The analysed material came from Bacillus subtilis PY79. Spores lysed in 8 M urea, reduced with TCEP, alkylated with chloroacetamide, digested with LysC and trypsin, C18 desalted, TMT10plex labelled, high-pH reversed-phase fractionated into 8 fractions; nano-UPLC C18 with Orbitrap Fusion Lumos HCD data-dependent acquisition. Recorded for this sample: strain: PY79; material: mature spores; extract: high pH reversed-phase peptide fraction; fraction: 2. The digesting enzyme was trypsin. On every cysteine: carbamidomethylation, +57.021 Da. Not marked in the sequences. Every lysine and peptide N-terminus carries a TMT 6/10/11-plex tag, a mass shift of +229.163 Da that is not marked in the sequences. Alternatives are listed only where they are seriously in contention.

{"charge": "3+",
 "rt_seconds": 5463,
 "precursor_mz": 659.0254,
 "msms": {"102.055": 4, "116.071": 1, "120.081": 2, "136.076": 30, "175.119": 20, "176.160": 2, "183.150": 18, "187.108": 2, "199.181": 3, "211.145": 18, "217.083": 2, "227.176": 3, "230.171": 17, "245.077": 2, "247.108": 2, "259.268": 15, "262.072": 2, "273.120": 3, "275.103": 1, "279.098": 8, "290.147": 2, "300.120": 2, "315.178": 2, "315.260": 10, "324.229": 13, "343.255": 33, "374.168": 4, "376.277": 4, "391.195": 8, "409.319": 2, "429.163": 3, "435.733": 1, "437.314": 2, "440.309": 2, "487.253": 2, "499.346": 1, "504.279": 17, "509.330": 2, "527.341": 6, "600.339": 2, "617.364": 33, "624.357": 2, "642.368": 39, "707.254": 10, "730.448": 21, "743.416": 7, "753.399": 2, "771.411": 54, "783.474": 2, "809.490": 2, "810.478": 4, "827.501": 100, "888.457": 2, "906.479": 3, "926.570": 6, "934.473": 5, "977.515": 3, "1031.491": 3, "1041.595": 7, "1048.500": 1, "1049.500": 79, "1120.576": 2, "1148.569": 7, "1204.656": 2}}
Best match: LPSDEYDVPLLITDR, probability 99%
Modifications: only the fixed ones | Error: +1.6 ppm | Share of listed intensity explained: 93% | Backbone bonds with an ion: 14 of 14 | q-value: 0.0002 | Protein match: Laccase (cotA, P07788) | Residues: 184-198 | Species: Bacillus subtilis | Order not shown by the fragments: none
Marked peaks:
- 102.055: E immonium
- 136.076: Y immonium
- 175.119: y1
- 183.150: PL-28 internal
- 199.181: LL-28 internal
- 211.145: PL internal
- 217.083: TD internal
- 227.176: LL internal
- 230.171: whole tag
- 245.077: DE internal
- 273.120: y2-17
- 279.098: YD internal
- 290.147: y2
- 300.120: PSD internal
- 315.260: a1
- 324.229: PLL internal
- 343.255: b1
- 374.168: y3-17
- 391.195: y3
- 429.163: PSDE internal
- 437.314: PLLI internal
- 440.309: b2
- 487.253: y4-17
- 499.346: a3
- 504.279: y4
- 509.330: b3-18
- 527.341: b3
- 600.339: y5-17
- 617.364: y5
- 624.357: b4-18
- 642.368: b4
- 707.254: PSDEYD internal
- 730.448: y6
- 743.416: a5
- 753.399: b5-18
- 771.411: b5
- 809.490: y7-18
- 810.478: y7-17
- 827.501: y7
- 906.479: a6
- 926.570: y8
- 934.473: b6
- 1031.491: b7-18
- 1041.595: y9
- 1049.500: b7
- 1120.576: a8
- 1148.569: b8
- 1204.656: y10